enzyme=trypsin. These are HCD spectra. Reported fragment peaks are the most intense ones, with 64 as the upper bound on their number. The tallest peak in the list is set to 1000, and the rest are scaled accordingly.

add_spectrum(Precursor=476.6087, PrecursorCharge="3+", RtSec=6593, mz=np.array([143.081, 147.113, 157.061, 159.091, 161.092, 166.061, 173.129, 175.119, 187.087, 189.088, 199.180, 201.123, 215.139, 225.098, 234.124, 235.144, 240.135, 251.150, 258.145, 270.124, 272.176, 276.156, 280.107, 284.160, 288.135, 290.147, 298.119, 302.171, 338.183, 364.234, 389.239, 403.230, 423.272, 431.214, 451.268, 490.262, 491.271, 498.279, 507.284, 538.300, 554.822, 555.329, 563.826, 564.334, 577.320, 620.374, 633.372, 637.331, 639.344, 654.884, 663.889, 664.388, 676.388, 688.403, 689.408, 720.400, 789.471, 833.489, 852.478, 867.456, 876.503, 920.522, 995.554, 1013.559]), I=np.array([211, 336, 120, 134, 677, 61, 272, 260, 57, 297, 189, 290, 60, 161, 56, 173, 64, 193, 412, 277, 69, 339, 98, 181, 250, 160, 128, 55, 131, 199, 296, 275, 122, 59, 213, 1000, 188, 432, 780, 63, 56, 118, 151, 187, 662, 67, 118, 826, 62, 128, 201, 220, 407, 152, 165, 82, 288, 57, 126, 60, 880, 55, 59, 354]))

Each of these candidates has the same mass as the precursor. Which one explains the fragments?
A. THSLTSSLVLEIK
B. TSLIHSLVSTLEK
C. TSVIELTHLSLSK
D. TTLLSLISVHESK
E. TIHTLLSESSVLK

B, peptide TSLIHSLVSTLEK. Compare the matched b and y ions: 3 for A, 15 for B, 4 for C, 2 for D and 3 for E.

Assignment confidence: confident
Fragment ions:
y1: 147.113
a2: 161.092
int(SL-28): 173.129
b2: 189.088
int(SL): 201.123
int(TL): 215.139
int(HS): 225.098
int(IH): 251.150
y2-18: 258.145
y2: 276.156
b3-18: 284.160
b3: 302.171
int(IHS): 338.183
int(LIH): 364.234
y3: 389.239
int(STLE): 431.214
int(SLIH): 451.268
y9-18^2: 498.279
y9^2: 507.284
y10-18^2: 554.822
y10^2: 563.826
y5: 577.320
y11^2: 620.374
b6: 639.344
y12-18^2: 654.884
y12^2: 663.889
y12^2 iso1: 664.388
y6: 676.388
y7: 789.471
b8-18: 833.489
y8: 876.503
b9-18: 920.522
y9-18: 995.554
y9: 1013.559